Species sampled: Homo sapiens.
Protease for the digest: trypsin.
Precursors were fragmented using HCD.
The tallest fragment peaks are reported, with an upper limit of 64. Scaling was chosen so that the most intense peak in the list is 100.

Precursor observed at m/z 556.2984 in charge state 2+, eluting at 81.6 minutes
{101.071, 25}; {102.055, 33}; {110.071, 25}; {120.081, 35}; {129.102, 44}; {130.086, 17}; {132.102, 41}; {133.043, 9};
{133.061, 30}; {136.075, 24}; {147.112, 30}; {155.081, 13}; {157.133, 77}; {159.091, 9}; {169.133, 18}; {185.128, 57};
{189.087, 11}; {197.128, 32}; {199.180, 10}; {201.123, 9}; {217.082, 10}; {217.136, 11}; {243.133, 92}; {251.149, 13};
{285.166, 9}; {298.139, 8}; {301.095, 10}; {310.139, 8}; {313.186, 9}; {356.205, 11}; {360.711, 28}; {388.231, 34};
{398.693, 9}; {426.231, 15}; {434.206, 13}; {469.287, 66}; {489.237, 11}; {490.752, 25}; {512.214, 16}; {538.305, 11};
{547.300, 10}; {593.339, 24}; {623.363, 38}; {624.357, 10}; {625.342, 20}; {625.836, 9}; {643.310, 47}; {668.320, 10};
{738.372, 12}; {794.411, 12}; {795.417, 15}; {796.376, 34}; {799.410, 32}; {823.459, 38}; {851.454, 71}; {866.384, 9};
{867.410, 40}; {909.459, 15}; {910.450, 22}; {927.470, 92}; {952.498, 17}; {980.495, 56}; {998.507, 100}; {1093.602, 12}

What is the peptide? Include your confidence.
IAQRPGPMEL
Confidence in the match: very high, 99%

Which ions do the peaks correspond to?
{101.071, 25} [immonium Q]; {102.055, 33} [immonium E]; {110.071, 25} [unknown]; {120.081, 35} [unknown]; {129.102, 44} [unknown]; {130.086, 17} [unknown]; {132.102, 41} [y1]; {133.043, 9} [unknown];
{133.061, 30} [unknown]; {136.075, 24} [unknown]; {147.112, 30} [unknown]; {155.081, 13} [internal-PG]; {157.133, 77} [a2]; {159.091, 9} [unknown]; {169.133, 18} [unknown]; {185.128, 57} [b2];
{189.087, 11} [unknown]; {197.128, 32} [unknown]; {199.180, 10} [unknown]; {201.123, 9} [unknown]; {217.082, 10} [unknown]; {217.136, 11} [unknown]; {243.133, 92} [y2-H2O]; {251.149, 13} [unknown];
{285.166, 9} [internal-QR]; {298.139, 8} [unknown]; {301.095, 10} [unknown]; {310.139, 8} [unknown]; {313.186, 9} [b3]; {356.205, 11} [internal-AQR]; {360.711, 28} [b7²⁺]; {388.231, 34} [unknown];
{398.693, 9} [unknown]; {426.231, 15} [b8²⁺]; {434.206, 13} [unknown]; {469.287, 66} [b4]; {489.237, 11} [y4]; {490.752, 25} [b9²⁺]; {512.214, 16} [internal-PGPME]; {538.305, 11} [unknown];
{547.300, 10} [unknown]; {593.339, 24} [unknown]; {623.363, 38} [b6]; {624.357, 10} [unknown]; {625.342, 20} [unknown]; {625.836, 9} [unknown]; {643.310, 47} [y6]; {668.320, 10} [unknown];
{738.372, 12} [unknown]; {794.411, 12} [unknown]; {795.417, 15} [unknown]; {796.376, 34} [unknown]; {799.410, 32} [y7]; {823.459, 38} [a8]; {851.454, 71} [b8]; {866.384, 9} [unknown];
{867.410, 40} [unknown]; {909.459, 15} [y8-H2O]; {910.450, 22} [y8-NH3]; {927.470, 92} [y8]; {952.498, 17} [a9]; {980.495, 56} [b9]; {998.507, 100} [y9]; {1093.602, 12} [unknown]

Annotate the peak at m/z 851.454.
The peak at m/z 851.454 belongs to b8, i.e. the first 8 residues (IAQRPGPM), charge 1+.

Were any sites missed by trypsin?
Missed cleavages: none.

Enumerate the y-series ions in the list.
y1, y4, y6, y7, y8 and y9.